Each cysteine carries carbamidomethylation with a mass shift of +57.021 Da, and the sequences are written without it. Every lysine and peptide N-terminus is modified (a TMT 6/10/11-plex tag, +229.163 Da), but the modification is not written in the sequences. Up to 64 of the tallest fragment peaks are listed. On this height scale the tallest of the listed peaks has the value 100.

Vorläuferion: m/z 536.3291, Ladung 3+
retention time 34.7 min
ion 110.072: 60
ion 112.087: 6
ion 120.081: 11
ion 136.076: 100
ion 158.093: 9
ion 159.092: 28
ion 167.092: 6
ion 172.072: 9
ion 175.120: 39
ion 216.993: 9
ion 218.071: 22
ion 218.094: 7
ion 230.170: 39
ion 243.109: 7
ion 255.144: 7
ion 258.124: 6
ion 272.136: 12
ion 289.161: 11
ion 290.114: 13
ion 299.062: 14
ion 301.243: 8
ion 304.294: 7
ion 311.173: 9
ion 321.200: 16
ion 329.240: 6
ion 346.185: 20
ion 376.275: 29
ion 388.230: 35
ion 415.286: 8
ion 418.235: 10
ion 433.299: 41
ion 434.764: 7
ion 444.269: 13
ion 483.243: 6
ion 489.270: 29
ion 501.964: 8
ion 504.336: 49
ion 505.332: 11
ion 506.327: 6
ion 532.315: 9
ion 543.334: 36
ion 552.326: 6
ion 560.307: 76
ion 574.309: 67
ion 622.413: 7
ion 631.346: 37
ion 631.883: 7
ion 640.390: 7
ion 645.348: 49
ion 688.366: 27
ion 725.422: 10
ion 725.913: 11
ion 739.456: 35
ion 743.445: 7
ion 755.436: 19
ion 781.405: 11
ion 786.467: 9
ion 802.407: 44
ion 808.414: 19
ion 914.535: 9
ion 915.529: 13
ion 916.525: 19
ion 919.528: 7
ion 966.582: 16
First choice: VN(+0.98)VPVIGGHAGK
Match confidence: near certain
Modifications: deamidation on N2; Elemental formula: C67[13C]8H125N17[15N]2O19; Precursor error: +2.9 ppm; Cleavages seen: 10 of 11; Precursor neutral mass: 1605.965 Da; Stretches of unproven order: none
Ion assignments: 110.072 is H immonium, 230.170 is intact tag, 301.243 is a1, 321.200 is y4^2, 329.240 is b1, 376.275 is y1, 415.286 is y2-H2O, 433.299 is y2, 434.764 is y7^2, 444.269 is b2, 504.336 is y3, 543.334 is b3, 552.326 is b9^2, 640.390 is b4, 739.456 is b5, 755.436 is y6, 966.582 is b8

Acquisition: Organism: Rattus norvegicus. Sample conditions: material: adenohypophysis; multiplexed conditions: negative control and GnRH (gonadorelin) treated. Proteins were cut into peptides with trypsin. Instrument = Q Exactive HF; fragmentation = HCD.